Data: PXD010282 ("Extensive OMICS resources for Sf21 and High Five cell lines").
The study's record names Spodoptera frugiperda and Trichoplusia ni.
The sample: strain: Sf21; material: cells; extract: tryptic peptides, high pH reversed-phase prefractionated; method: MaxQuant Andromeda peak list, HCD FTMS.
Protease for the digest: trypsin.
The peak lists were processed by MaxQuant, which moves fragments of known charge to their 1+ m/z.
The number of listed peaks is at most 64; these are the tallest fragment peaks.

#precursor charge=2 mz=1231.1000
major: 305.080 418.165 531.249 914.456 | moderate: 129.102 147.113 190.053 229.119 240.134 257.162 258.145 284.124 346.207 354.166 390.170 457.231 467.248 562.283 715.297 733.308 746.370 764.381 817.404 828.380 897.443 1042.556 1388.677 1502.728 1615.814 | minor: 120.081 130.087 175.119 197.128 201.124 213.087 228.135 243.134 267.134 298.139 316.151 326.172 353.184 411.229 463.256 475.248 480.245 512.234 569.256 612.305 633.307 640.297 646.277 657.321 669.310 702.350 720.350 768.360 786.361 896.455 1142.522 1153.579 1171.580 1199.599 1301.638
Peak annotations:
m/z 147.113: y(1)
m/z 346.207: y(3)
m/z 475.248: y(4)
m/z 562.283: y(5)
m/z 720.350: y(7)
m/z 817.404: y(8)
m/z 914.456: y(9)
m/z 1042.556: y(10)
m/z 1301.638: y(12)
m/z 1388.677: y(13)
m/z 1502.728: y(14)
m/z 1615.814: y(15)
m/z 190.053: b(1)
m/z 305.080: b(2)
m/z 418.165: b(3)
m/z 531.249: b(4)
m/z 646.277: b(5)
m/z 733.308: b(6)
m/z 129.102: y(1)-H2O
m/z 130.087: y(1)-NH3
m/z 257.162: y(2)-H2O
m/z 258.145: y(2)-NH3
m/z 702.350: y(7)-H2O
m/z 896.455: y(9)-H2O
m/z 1153.579: y(11)-NH3
m/z 354.166: b(3)-CH4SO
m/z 467.248: b(4)-CH4SO
m/z 669.310: b(6)-CH4SO
m/z 715.297: b(6)-H2O
m/z 828.380: b(7)-H2O
m/z 390.170: a(3)
m/z 201.124: int(SI)
m/z 228.135: int(LN)
m/z 229.119: int(DL)
m/z 298.139: int(LDS-H2O)
m/z 316.151: int(LDS)
m/z 353.184: int(PPSA)
m/z 457.231: int(DLLD)
m/z 569.256: int(PPSASE)
Best candidate: [Acetyl]-M[Oxidation]DLLDSILNSMQKPPSASEAQK
Posterior probability: 99%
Calculated mass: 2460.1876 Da | Matched intensity: 85% | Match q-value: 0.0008 | Observed mass: 2460.185 Da | Residues the ladder does not order: M11-Q12, S16-A17, A20-Q21